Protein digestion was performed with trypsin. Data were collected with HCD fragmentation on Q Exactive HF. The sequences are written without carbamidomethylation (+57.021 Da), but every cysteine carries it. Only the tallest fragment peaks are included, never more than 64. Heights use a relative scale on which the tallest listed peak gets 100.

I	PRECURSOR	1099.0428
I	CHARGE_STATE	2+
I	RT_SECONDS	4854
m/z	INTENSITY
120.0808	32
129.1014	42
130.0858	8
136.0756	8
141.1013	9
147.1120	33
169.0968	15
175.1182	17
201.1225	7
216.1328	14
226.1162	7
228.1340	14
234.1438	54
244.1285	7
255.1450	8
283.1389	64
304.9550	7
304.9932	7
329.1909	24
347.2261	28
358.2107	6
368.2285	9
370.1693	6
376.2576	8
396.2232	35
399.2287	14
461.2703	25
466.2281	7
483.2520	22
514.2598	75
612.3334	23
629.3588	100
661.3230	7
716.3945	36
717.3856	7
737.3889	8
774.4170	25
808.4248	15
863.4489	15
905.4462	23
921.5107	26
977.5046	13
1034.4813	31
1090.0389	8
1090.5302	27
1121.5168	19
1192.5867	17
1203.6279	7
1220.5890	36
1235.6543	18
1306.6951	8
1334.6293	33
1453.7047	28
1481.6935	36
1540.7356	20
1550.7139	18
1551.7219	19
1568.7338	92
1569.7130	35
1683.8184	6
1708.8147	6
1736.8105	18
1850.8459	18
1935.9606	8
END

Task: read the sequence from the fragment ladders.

The precursor's neutral mass is 2196.071 Da, given m/z 1099.0428 and charge 2+.

y ions: C-terminus first, starting mass water plus a proton (19.018):
y1 147.1120: +128.0942 = K
y2 234.1438: +87.0318 = S
y3 347.2261: +113.0823 = L/I
y4 461.2703: +114.0442 = N
y6 629.3588: +168.0885 = a gap consistent with A + P
y7 716.3945: +87.0357 = S
y8 863.4489: +147.0544 = F
y9 977.5046: +114.0557 = N
Intact peptide (MH+) less the final y ion: 1219.57 = a stretch of undetermined residues

For the b series, read from the N-terminus and start from a proton (1.007):
b 399.2287: +398.2214 = a stretch of undetermined residues
b 514.2598: +115.0311 = D
b 661.3230: +147.0632 = F
b 774.4170: +113.0940 = L/I
b 905.4462: +131.0292 = M
b 1034.4813: +129.0351 = E
b 1121.5168: +87.0355 = S
b 1220.5890: +99.0722 = V
b 1334.6293: +114.0403 = N
b 1481.6935: +147.0642 = F
b 1568.7338: +87.0403 = S
b 1736.8105: +168.0767 = a gap consistent with A + P
b 1850.8459: +114.0354 = N
End of the b ladder to MH+ - H2O: 328.22 = a stretch of undetermined residues

Reading, N- to C-terminus: (398.2214 Da)DFLMESVNFS(168.0767 Da)NLSK (unresolved stretches are given as masses). I and L are not distinguished.

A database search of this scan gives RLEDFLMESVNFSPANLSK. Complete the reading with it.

Gap 398.2214 -> RLE (398.228)
Gap 168.0767 -> PA (168.090)
Total: 2196.089 Da calculated, 2196.071 Da from the precursor.

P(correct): 0.99
Fragment ions: imm. F at 120.0808 | y(1)-H2O at 129.1014 | y(1)-NH3 at 130.0858 | PA-CO internal at 141.1013 | y(1) at 147.1120 | PA internal at 169.0968 | LS internal at 201.1225 | y(2)-H2O at 216.1328 | NL internal at 228.1340 | y(2) at 234.1438 | PAN internal at 283.1389 | y(3) at 347.2261 | SPAN internal at 370.1693 | PANL internal at 396.2232 | b(3) at 399.2287 | y(4) at 461.2703 | PANLS internal at 483.2520 | b(4) at 514.2598 | y(6)-NH3 at 612.3334 | y(6) at 629.3588 | b(5) at 661.3230 | y(7) at 716.3945 | b(6) at 774.4170 | y(8) at 863.4489 | b(7) at 905.4462 | y(9) at 977.5046 | b(8) at 1034.4813 | prec-H2O++ at 1090.0389 | prec-NH3++ at 1090.5302 | b(9) at 1121.5168 | a(10) at 1192.5867 | b(10) at 1220.5890 | b(11) at 1334.6293 | a(12) at 1453.7047 | b(12) at 1481.6935 | a(13) at 1540.7356 | b(13)-H2O at 1550.7139 | b(13)-NH3 at 1551.7219 | b(13) at 1568.7338 | y(15) at 1683.8184 | a(15) at 1708.8147 | b(15) at 1736.8105 | b(16) at 1850.8459